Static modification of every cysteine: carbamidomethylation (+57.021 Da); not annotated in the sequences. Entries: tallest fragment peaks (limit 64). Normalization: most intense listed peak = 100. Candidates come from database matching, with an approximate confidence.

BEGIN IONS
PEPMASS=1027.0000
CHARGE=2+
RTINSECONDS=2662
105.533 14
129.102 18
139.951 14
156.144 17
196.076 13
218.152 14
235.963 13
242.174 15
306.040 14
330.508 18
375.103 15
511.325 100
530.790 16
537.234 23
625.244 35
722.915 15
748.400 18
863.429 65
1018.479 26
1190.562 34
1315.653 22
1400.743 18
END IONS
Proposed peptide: GRYTANLSPQNLISCCAK
Posterior probability: 0.60
Not ruled out: n/a
Neutral mass: 2051.985 Da
Ion assignments: 218.152: y2 | 625.244: y5 | 1190.562: y10 | 863.429: b8 | 1315.653: b12 | 129.102: y1-H2O | 1018.479: precursor-NH3²⁺

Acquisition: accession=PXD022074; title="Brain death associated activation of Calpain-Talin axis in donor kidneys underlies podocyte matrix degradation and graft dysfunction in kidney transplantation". Origin (species): Homo sapiens. The digesting enzyme was trypsin. Mass spectrometer used: Q Exactive HF.